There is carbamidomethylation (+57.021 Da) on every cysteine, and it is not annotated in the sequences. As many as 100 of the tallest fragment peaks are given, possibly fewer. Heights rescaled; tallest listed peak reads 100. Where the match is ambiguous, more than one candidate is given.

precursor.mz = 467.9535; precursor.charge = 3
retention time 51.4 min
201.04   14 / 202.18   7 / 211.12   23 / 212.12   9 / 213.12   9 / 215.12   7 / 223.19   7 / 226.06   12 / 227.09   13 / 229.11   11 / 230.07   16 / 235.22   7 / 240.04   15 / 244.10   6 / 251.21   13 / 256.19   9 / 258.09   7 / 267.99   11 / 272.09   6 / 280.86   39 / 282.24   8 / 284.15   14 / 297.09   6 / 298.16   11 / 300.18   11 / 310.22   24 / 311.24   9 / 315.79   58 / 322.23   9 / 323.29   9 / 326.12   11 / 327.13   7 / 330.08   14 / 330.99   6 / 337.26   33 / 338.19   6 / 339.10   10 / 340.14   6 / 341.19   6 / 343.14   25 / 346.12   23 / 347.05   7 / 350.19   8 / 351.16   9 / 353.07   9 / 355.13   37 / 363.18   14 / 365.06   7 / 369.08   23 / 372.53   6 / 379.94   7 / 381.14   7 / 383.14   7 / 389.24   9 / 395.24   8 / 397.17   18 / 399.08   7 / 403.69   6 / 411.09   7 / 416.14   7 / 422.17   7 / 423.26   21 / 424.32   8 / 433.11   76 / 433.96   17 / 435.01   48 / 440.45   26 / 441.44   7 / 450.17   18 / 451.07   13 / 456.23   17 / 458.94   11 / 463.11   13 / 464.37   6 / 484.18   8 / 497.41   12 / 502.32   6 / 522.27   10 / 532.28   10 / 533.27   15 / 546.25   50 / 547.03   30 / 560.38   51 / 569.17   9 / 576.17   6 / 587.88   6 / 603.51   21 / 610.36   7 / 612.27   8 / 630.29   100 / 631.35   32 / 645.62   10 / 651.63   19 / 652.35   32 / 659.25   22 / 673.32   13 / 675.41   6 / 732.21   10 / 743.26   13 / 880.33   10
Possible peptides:
1. VPLVIHIPGITDK	firm, 99%
Chemical formula: C66H112N16O17 | Calculated mass: 1400.8391 Da | Precursor mass error: -0.3 ppm | Order not shown by the fragments: G9-I10, T11-K13
What each peak is:
- y3, 363.18
- y5, 533.27
- y6, 630.29
- y6 2+, 315.79
- y7, 743.26
- y8, 880.33
- y9 2+, 497.41
- y11 2+, 603.51
- y12 2+, 652.35
- b3, 310.22
- b5, 522.27
- b6, 659.25
- b6 2+, 330.08
- y2-H2O, 244.10
- a3, 282.24
- y12 3+ or b8 2+, 435.01
- y6 isotope, 631.35

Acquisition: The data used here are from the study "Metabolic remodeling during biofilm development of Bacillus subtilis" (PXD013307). organism=Bacillus subtilis subsp. subtilis NCIB 3610 = ATCC 6051 = DSM 10. Sample details: strain: NCIB 3610; material: pellicle biofilm cells; time: 32 h. Proteolysis: trypsin. Fragmentation was done with HCD. Fragment m/z values are accurate only to about 0.5.